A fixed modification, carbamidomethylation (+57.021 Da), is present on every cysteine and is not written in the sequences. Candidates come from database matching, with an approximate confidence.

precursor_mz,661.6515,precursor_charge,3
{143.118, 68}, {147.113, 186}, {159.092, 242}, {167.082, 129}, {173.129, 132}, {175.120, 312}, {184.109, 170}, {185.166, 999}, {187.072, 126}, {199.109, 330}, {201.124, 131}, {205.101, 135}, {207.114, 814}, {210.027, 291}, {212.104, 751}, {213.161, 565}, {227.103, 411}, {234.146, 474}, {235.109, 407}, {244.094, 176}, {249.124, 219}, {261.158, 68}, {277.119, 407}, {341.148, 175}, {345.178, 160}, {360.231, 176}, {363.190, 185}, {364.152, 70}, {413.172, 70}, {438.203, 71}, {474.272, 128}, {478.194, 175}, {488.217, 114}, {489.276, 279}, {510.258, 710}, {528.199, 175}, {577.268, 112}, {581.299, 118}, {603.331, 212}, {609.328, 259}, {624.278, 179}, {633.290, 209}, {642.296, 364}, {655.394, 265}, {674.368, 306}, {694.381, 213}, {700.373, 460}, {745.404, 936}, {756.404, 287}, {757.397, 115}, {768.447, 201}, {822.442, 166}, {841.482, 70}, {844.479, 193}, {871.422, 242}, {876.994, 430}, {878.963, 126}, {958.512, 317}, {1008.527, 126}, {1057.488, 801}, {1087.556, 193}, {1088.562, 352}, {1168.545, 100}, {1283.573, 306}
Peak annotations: y1 147.11; y2 234.15; y3 363.19; y4 510.26; y5 609.33; y6 756.40; y7 871.42; y9 1057.49; y11 1283.57; y11^2+ 642.30; b2 213.16; b3 360.23; b4 489.28; b6 700.37; y3-18 345.18; y11-18^2+ 633.29; a2 185.17; int EPN 341.15; int PEGE 413.17; int EPNP 438.20; int FEPN 488.22; int PEGED 528.20
Match: IVFEPNPEGEDFVFESK
Probability: 50%
Next best: LVFEPNPEGEDFVFESK (50%)
These differ only by I and L, which have the same mass.
Measured neutral mass: 1981.933 Da
Another precursor seems to contribute: SFENVAAWLER (2+), giving y1 175.12; b2 235.11; b3 364.15; b4 478.19; b5 577.27; y4 603.33; y5 674.37; y6 745.40; y8 958.51; y9 1087.56

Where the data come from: The protease used was trypsin. Spectra were acquired on Q Exactive.